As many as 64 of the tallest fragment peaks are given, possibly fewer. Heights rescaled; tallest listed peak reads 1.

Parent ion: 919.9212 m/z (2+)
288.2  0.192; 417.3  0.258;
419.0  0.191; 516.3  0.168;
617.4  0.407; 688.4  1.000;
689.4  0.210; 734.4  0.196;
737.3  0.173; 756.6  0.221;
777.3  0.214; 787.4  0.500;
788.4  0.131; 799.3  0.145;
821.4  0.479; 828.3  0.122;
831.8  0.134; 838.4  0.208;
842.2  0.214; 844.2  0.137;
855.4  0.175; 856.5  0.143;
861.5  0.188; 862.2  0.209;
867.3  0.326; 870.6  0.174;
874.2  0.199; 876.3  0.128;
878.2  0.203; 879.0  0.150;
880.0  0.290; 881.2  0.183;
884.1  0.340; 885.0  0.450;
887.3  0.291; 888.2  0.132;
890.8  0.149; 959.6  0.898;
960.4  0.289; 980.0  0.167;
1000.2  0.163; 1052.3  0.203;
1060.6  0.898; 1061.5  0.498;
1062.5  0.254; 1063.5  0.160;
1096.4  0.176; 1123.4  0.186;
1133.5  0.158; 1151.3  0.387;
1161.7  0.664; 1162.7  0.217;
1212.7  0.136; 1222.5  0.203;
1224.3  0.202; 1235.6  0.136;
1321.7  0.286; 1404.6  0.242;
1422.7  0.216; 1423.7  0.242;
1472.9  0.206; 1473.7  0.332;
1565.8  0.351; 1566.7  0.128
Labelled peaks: 288.2 is y(2); 417.3 is y(3); 516.3 is y(4); 617.4 is y(5); 688.4 is y(6); 689.4 is y(6) 13C; 787.4 is y(7); 788.4 is y(7) 13C; 862.2 is b(7)-H2O; 870.6 is y(15)++; 959.6 is y(9); 960.4 is y(9) 13C; 1052.3 is b(9); 1060.6 is y(10); 1061.5 is y(10) 13C; 1133.5 is b(10)-H2O; 1161.7 is y(11); 1162.7 is y(11) 13C; 1222.5 is b(11); 1321.7 is y(12); 1404.6 is b(13)-H2O; 1422.7 is b(13); 1565.8 is y(14); 1566.7 is y(14) 13C
Best match: VC[+71.0371]DEC[+57.0215]TTGDVATVELR
Confidence in the match: fairly confident, 90%
Next best: none
Formula: C73H123N21O30S2
Precursor mass error: +5.0 ppm
Share of listed intensity explained: 50%
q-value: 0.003

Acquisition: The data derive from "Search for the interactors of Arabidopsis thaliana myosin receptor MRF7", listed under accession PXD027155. The biological source of the sample is Arabidopsis thaliana. The sample: strain: Col-0; material: whole seedlings; genotype: overexpression of GFP-ΔMRF7 (lacking DUF593); treatment: GFP-Trap pull-down; time: 2 weeks; medium: half-strength MS agar; extract: GFP-Trap co-immunoprecipitate, in-gel trypsin digest. Cleaved with trypsin. These are CID spectra acquired on LTQ Orbitrap Velos. Fragment m/z values are accurate only to about 0.5.